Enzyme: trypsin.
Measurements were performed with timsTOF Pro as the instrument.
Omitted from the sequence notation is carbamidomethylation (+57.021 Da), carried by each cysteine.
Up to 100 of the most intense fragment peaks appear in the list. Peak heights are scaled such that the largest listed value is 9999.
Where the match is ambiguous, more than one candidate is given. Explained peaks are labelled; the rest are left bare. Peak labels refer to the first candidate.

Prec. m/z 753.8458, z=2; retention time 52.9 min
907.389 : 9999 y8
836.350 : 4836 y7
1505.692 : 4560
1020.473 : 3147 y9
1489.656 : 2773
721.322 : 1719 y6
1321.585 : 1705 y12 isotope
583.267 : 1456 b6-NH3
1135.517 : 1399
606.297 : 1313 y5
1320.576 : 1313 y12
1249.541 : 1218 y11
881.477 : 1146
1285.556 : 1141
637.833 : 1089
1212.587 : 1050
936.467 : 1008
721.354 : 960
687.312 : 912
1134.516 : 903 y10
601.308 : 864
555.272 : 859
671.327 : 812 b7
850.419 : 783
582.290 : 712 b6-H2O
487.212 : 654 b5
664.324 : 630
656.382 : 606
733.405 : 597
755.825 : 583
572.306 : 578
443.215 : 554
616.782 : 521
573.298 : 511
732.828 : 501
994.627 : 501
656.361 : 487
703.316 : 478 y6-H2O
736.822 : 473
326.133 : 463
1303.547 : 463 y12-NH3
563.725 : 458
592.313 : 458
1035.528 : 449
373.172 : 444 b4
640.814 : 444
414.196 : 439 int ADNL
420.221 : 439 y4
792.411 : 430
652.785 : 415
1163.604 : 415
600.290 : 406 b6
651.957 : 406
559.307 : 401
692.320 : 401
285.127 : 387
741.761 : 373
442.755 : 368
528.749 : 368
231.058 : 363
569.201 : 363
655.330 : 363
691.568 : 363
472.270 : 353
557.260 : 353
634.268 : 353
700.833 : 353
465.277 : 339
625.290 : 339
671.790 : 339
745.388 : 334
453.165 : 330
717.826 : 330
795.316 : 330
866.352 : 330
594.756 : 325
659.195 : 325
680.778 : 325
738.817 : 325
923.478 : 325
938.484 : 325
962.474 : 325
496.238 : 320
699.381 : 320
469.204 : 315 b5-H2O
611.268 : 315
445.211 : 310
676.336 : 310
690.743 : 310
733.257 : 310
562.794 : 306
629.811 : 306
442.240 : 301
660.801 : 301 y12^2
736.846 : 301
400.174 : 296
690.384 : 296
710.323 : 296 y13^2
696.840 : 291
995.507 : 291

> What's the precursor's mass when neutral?
First m/z − 1.00728, then × 2: 1505.677 Da.

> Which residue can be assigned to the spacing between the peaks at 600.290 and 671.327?
A difference of 71.037 is observed; it matches alanine (A), residue mass 71.037.

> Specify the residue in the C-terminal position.
It is arginine (R).

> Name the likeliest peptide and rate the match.
SVADNLADDWGSTR
ID confidence: very high

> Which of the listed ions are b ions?
b4, b5, b6 and b7.

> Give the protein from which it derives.
Avidin-like (LOC109099004, A0A9R0A746, Cyprinus carpio), residues 139 to 152 (shared; other genes: 3).

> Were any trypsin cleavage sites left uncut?
The peptide contains none.

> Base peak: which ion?
It is y8 at m/z 907.389: the last 8 residues (ADDWGSTR), charge 1+.